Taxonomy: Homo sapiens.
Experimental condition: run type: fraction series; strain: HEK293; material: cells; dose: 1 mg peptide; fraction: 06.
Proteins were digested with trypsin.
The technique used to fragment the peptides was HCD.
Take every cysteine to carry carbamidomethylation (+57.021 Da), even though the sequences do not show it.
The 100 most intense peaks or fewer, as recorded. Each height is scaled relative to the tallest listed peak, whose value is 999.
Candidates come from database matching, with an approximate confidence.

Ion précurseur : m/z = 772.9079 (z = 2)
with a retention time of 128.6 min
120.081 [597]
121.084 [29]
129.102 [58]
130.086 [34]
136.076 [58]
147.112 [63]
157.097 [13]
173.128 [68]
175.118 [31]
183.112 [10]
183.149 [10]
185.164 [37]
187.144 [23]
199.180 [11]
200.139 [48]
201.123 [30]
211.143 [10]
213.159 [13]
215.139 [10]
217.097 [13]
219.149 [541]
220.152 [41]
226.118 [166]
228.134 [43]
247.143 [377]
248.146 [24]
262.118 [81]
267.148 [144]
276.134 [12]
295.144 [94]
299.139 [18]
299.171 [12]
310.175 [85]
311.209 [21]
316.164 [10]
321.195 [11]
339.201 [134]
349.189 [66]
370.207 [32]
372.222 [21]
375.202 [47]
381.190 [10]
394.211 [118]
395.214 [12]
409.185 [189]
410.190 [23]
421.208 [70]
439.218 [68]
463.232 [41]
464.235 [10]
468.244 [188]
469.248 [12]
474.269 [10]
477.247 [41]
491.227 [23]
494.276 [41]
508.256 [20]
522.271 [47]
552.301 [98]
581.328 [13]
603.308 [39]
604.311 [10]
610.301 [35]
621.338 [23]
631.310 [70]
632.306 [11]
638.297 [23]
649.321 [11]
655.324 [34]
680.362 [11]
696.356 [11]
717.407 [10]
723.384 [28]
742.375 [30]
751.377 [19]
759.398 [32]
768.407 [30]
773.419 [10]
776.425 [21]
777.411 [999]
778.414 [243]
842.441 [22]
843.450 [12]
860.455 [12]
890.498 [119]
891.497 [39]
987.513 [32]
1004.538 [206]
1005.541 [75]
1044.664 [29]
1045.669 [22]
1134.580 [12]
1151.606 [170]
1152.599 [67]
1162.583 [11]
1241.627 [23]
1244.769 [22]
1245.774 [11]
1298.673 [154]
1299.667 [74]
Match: FVFFNIPQIQ[Deamidated]YK
Conf.: high
Alternatives: none in contention
Mods: deamidation on Q10
Chemical formula: C78H109N15O18
Precursor error: -4.0 ppm
Cleavages seen: 10 of 11
Protein's organism: Homo sapiens
Precursor neutral mass: 1543.801 Da
Explained peaks: 777.411 y(6), 120.081 F immonium, 219.149 a(2), 247.143 b(2), 778.414 y(6) 13C, 1004.538 y(8), 409.185 int(FFN), 468.244 int(PQIQ[Deamidated]), 1151.606 y(9), 226.118 int(PQ), 1298.673 y(10), 267.148 int(FF-CO), 339.201 int(IPQ), 890.498 y(7), 394.211 b(3), 552.301 y(4), 295.144 int(FF), 310.175 y(2), 262.118 int(FN), 1005.541 y(8) 13C, 1299.667 y(10) 13C, 421.208 y(3)-H2O, 631.310 int(PQIQ[Deamidated]Y), 439.218 y(3), 1152.599 y(9) 13C, 147.112 y(1), 136.076 Y immonium, 129.102 y(1)-H2O, 200.139 int(NI-CO), 375.202 int(FNI), 522.271 int(FFNI), 228.134 int(NI), 220.152 a(2) 13C, 891.497 y(7) 13C, 130.086 y(1)-NH3, 655.324 b(5), 987.513 y(8)-NH3, 768.407 b(6), 121.084 F immonium 13C, 248.146 b(2) 13C, 410.190 int(FFN) 13C, 638.297 b(5)-NH3, 508.256 int(VFFN), 751.377 b(6)-NH3, 395.214 b(3) 13C, 469.248 int(PQIQ[Deamidated]) 13C, 1134.580 y(9)-NH3, 680.362 y(5), 183.149 int(IP-CO), 211.143 int(IP)